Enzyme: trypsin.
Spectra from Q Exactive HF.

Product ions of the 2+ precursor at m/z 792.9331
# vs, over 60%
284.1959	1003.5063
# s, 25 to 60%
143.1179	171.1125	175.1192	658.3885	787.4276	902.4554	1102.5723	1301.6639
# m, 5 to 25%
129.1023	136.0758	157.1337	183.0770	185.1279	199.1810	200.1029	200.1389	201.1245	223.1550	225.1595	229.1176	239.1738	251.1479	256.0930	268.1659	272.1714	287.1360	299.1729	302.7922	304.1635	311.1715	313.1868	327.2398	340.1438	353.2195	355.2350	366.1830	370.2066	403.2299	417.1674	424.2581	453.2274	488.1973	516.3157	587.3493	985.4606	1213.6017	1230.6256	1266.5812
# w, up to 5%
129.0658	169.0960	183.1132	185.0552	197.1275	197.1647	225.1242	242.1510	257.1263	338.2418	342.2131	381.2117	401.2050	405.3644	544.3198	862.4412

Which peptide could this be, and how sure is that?
GLIAQVTDEAALVER, 0.99

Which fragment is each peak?
143.12 a2 | 157.13 int(IA-CO) | 171.11 b2 | 175.12 y1 | 183.11 int(VT-H2O) | 185.13 int(IA) | 200.10 int(AQ) | 201.12 int(VT) | 229.12 int(VE) | 284.20 b3 | 287.14 y2-NH3 | 299.17 int(AQV) | 304.16 y2 | 313.19 int(IAQ) | 327.24 a4 | 355.24 b4 | 403.23 y3 | 516.32 y4 | 587.35 y5 | 658.39 y6 | 787.43 y7 | 902.46 y8 | 1003.51 y9 | 1102.57 y10 | 1213.60 y11-NH3 | 1230.63 y11 | 1301.66 y12

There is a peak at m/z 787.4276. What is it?
The signal at m/z 787.4276 is annotated y7: the last 7 residues (EAALVER), charge 1+.

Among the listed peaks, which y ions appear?
y1, y2, y3, y4, y5, y6, y7, y8, y9, y10, y11 and y12.

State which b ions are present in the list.
b2, b3 and b4.